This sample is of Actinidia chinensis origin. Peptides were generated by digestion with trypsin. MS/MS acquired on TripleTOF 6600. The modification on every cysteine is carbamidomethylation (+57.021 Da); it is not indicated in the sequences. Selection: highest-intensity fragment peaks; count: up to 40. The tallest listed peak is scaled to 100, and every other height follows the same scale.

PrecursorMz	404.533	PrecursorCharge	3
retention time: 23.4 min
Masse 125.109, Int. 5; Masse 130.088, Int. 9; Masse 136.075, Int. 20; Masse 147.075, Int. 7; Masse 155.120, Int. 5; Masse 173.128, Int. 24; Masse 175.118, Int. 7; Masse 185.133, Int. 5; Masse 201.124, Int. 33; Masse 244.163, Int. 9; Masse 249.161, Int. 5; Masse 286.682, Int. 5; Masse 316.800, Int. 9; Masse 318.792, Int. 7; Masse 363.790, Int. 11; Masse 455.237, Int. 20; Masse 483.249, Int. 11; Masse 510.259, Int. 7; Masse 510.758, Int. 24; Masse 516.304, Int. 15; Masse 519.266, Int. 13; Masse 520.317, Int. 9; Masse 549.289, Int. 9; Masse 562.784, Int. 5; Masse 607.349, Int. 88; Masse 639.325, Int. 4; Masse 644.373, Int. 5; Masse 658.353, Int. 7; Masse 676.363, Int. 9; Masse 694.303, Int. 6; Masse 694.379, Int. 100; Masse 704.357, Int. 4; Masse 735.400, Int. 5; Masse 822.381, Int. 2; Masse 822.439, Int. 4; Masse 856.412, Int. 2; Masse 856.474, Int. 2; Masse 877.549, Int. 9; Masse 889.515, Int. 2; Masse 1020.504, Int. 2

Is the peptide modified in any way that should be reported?
No reportable modification.

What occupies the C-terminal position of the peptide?
It is arginine (R).

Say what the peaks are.
510.758 is y(8)-NH3++; 136.075 is Y immonium; 455.237 is y(7)++; 519.266 is y(8)++; 147.075 is a(2); 175.118 is y(1); 510.259 is y(8)-H2O++; 562.784 is y(9)++; 735.400 is y(5); 822.439 is y(6); 1020.504 is y(8)-NH3

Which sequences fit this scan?
* SSQSSYHLFR, almost certain

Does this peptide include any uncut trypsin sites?
Missed cleavages: none.